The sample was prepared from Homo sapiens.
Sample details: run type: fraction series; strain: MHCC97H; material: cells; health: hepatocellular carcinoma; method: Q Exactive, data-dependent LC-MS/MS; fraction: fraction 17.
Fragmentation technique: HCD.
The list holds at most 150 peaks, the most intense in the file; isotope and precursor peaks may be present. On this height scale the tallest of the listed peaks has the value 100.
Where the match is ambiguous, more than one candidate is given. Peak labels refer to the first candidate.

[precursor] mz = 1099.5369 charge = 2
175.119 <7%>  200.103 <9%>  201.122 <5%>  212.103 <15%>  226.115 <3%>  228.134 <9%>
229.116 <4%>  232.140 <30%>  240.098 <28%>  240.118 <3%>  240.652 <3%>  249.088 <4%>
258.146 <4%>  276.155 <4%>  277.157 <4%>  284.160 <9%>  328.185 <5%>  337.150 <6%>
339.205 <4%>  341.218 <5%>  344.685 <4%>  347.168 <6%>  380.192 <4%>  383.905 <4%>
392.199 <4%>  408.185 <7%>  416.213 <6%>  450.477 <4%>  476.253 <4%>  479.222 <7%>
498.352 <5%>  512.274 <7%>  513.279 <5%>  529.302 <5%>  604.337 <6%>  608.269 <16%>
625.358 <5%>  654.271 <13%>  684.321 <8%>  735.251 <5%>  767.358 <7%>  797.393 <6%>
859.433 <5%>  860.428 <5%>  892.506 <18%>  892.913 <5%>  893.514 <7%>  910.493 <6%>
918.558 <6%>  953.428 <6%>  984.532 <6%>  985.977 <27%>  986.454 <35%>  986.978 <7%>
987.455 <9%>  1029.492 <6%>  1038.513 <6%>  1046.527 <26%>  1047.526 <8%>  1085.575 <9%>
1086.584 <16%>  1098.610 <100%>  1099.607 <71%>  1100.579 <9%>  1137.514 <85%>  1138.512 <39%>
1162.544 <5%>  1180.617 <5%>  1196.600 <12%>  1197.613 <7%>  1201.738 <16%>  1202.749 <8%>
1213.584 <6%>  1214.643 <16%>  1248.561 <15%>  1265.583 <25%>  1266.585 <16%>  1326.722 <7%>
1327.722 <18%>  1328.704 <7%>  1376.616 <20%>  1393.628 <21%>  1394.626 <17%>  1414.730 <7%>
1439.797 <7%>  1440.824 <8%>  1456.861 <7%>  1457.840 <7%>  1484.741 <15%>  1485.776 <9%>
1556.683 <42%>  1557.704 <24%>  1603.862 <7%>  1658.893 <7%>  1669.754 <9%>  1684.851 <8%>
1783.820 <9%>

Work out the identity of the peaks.
175.119 → y1
201.122 → b2
232.140 → y2
284.160 → b3-H2O
341.218 → int LNL
347.168 → y3
416.213 → int STLN
512.274 → b5-NH3
529.302 → b5
625.358 → b6-NH3
654.271 → y5
767.358 → y6
953.428 → y7
1137.514 → y9
1138.512 → y9+i
1248.561 → y10-NH3
1265.583 → y10
1266.585 → y10+i
1376.616 → y11-NH3
1393.628 → y11
1394.626 → y11+i
1556.683 → y12
1669.754 → y13
1783.820 → y14

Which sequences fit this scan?
ISTLNLYQQPSWIFC(+57.02)N(+0.98)GR [0.99]

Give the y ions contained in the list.
y1, y2, y3, y5, y6, y7, y9, y10, y11, y12, y13 and y14.

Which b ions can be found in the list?
b2 and b5.

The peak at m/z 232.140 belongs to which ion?
m/z 232.140 is y2: the last 2 residues (GR), charge 1+.

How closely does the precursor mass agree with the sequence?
-1.5 ppm, based on a calculated m/z of 1099.5386.